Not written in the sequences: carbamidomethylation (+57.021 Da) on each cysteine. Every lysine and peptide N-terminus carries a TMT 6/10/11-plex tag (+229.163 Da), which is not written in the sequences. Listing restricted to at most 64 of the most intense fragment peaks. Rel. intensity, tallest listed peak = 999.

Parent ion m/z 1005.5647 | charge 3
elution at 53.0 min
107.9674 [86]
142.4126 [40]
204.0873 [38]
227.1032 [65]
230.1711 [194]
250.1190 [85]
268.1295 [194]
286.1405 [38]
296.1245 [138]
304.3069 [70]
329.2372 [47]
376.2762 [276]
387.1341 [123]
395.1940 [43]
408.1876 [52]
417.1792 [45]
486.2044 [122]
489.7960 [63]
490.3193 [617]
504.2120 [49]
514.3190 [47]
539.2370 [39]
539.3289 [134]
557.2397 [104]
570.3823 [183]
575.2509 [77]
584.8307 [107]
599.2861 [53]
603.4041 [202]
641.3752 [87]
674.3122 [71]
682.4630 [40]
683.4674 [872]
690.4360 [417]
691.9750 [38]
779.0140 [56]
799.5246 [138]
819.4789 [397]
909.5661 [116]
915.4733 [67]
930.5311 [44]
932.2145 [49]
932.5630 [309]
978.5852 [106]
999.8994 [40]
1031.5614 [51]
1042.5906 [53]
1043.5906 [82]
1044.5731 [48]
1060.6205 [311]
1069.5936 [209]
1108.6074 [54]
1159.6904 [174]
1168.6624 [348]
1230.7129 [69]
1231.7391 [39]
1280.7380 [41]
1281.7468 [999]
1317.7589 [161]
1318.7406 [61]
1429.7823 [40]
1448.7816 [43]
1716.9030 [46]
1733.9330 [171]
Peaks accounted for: 227.1032 int PE, 230.1711 whole tag, 268.1295 int PST-H2O, 286.1405 int PST, 329.2372 b(1)+, 376.2762 y(1)+, 387.1341 int PEC, 417.1792 int PSTM, 486.2044 int PECV, 490.3193 y(2)+, 504.2120 int PSTMS, 570.3823 b(3)+, 575.2509 int PSTMSA, 599.2861 int PECVL, 603.4041 y(3)+, 683.4674 b(4)+, 690.4360 y(4)+, 819.4789 y(5)+, 909.5661 b(6)+, 932.5630 y(6)+, 1043.5906 y(7)-NH3+, 1060.6205 y(7)+, 1069.5936 b(7)+, 1159.6904 y(8)+, 1168.6624 b(8)+, 1281.7468 b(9)+, 1317.7589 y(10)+, 1716.9030 y(14)-NH3+, 1733.9330 y(14)+
First choice: VQILPECVLPSTMSAVQLESLNK
Estimated probability: 0.99
Next best: nothing close
Elemental formula: C127[13C]8H230N30[15N]2O40S2
Theoretical neutral mass: 3013.6598 Da
Mass error: +4.1 ppm
Intensity explained: 75%
Bond coverage: 16 of 22
Protein match: Protein cereblon (Crbn, Q56AP7)
Position in protein: 185-207
Organism: Rattus norvegicus
Neutral mass: 3013.672 Da

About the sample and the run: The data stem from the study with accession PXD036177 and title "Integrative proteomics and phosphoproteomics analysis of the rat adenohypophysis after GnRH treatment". The sample is from Rattus norvegicus. The sample: material: adenohypophysis; multiplexed conditions: negative control and GnRH (gonadorelin) treated. The proteins were cleaved with trypsin. The spectra come from Q Exactive HF, and fragmentation was by HCD.